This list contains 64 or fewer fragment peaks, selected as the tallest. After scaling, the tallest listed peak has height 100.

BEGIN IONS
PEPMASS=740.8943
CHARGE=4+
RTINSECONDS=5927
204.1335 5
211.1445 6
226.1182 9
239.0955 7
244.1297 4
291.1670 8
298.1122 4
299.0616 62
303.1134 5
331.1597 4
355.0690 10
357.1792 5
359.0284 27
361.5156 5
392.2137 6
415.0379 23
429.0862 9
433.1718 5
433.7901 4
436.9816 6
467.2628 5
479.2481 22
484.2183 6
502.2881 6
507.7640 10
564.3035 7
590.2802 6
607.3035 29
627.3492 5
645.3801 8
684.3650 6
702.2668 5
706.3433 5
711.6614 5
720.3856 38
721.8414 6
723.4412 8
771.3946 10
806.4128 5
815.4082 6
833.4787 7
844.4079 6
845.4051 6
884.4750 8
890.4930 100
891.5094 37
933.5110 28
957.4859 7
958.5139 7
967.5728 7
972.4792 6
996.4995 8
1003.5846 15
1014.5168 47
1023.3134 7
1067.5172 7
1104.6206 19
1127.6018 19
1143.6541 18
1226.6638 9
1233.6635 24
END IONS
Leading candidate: [+43.0058]-SLSGKPSGSLGIVSNNSVETIGLLQSTSGK
How sure: 99%
Other possibilities: n/a
Modified residues: carbamylation on the N-terminus | Chemical formula: C124H214N36O47 | Precursor error: +0.6 ppm | Backbone bonds with an ion: 19 of 29 | Species: Homo sapiens | Order taken from the database: S1-L2, G4-S9, S14-N16, S17-V18, G29-K30
Identified fragments: 204.13 = y2; 226.12 = b2-H2O; 244.13 = b2; 291.17 = y3; 331.16 = b3; 392.21 = y4; 479.25 = y5; 502.29 = y10 2+; 507.76 = b11 2+; 564.30 = b12 2+; 590.28 = y6-NH3; 607.30 = y6; 720.39 = y7; 771.39 = b16 2+; 806.41 = b17-NH3 2+; 833.48 = y8; 844.41 = b9; 845.41 = b9 13C; 890.49 = y9; 957.49 = b10; 996.50 = b11-H2O; 1003.58 = y10; 1014.52 = b11; 1104.62 = y11; 1127.60 = b12; 1226.66 = b13; 1233.66 = y12

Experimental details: The sample originates from Homo sapiens. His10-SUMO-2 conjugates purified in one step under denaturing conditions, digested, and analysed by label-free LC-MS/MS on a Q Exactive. Conditions of this sample: strain: U2OS; treatment: untreated; time: 0 h; extract: His10-SUMO-2 conjugate purification (denaturing). The enzyme used for digestion was trypsin. Frag. method: HCD.